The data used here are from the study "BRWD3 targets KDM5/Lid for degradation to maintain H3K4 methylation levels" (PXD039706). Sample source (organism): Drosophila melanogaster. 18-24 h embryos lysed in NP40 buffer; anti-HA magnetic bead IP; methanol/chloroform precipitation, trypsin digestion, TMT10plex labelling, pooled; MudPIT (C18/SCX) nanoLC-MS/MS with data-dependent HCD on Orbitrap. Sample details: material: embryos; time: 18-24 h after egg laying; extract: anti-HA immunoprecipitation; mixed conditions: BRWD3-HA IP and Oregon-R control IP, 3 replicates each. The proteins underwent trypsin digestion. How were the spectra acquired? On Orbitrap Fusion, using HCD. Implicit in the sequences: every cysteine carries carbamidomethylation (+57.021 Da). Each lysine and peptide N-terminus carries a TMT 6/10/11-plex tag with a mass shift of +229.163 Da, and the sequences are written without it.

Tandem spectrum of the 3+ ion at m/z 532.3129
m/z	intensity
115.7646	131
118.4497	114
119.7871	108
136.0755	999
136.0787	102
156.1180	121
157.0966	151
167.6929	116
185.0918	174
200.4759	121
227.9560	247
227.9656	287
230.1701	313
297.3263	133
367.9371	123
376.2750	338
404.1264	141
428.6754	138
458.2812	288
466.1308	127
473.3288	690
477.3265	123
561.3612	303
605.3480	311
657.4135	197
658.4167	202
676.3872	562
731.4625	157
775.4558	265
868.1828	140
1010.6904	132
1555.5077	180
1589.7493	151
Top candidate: LDFAVYPSPK (0.99)
Modified residues: only the fixed ones
Mass error: -0.2 ppm
Bonds covered: 7 of 9
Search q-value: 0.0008
From protein: Tubulin alpha-4 chain (alphaTub67C, P06606)
Residues: 178-187
Taxon: Drosophila melanogaster
Observed mass: 1593.917 Da
Stretches of unproven order: L1-D2, P7-S8
Labelled peaks:
136.0755	Imm-Y
473.3288	y_2
676.3872	b_4
376.2750	y_1
230.1701	intact tag
605.3480	b_3
458.2812	b_2
775.4558	b_5
657.4135	y_4
185.0918	internal-PS
157.0966	internal-PS-CO